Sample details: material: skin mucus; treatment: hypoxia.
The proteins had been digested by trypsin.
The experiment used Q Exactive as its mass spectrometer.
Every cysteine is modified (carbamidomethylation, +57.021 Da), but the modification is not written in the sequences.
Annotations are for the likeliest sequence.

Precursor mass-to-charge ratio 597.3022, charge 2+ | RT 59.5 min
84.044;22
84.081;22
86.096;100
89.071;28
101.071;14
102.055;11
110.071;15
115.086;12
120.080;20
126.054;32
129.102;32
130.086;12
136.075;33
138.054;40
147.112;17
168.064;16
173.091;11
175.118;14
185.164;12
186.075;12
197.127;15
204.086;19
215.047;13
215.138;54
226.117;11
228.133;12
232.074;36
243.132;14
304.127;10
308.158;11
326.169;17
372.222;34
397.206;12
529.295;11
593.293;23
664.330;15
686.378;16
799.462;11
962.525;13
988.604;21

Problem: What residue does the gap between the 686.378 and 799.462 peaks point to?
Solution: It works out to 113.084, which fits leucine or isoleucine (L/I) (residue mass 113.084).

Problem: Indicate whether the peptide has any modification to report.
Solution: No, there is none to report.

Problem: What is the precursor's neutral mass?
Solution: Computed: 1192.590 Da. Method: (m/z − 1.00728) × 2.

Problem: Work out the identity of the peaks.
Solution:
86.096: imm. L/I
232.074: b2
372.222: y3
136.075: imm. Y
129.102: y1-18
84.044: imm. Q-17
84.081: imm. K-17
147.112: y1
686.378: y6
101.071: imm. Q
962.525: y8
130.086: y1-17
799.462: y7

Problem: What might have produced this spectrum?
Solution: ACYLSLNPQK [very strong]